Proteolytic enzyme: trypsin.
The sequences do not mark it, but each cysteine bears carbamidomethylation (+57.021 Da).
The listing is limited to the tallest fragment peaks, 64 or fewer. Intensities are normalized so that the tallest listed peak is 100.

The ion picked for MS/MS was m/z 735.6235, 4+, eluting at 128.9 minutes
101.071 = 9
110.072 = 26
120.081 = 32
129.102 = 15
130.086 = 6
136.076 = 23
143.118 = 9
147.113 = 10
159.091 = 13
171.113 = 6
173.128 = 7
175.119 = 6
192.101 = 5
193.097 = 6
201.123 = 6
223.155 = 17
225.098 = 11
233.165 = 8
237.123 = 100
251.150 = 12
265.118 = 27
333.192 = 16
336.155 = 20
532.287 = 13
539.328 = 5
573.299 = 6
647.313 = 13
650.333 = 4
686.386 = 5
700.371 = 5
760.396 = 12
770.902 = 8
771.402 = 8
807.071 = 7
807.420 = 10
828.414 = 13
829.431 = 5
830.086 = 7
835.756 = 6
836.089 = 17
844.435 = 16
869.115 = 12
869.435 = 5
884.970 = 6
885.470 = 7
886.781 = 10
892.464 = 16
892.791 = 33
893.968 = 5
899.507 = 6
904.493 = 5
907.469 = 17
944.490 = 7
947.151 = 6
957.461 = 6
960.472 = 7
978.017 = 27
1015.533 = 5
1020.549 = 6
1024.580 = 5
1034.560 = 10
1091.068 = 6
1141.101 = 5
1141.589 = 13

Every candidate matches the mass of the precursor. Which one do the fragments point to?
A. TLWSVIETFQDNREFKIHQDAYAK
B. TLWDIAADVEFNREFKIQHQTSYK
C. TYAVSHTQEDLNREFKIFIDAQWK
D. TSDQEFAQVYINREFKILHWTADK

C - TYAVSHTQEDLNREFKIFIDAQWK. Matched b and y ions stand at 3 for A, 3 for B, 13 for C and 3 for D.

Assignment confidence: 99%
Assignments: immonium Q = 101.071 | immonium H = 110.072 | immonium F = 120.081 | y1-H2O = 129.102 | y1-NH3 = 130.086 | immonium Y = 136.076 | internal AV-CO = 143.118 | y1 = 147.113 | immonium W = 159.091 | internal AV = 171.113 | internal SH = 225.098 | a2 = 237.123 | b2 = 265.118 | y2 = 333.192 | b3 = 336.155 | y4 = 532.287 | y5 = 647.313 | y6 = 760.396 | y20+++ = 835.756 | y20+++ 13C = 836.089 | y22+++ = 892.464 | y22+++ 13C = 892.791 | y14++ = 904.493 | y7 = 907.469 | b16++ = 960.472 | y8 = 1020.549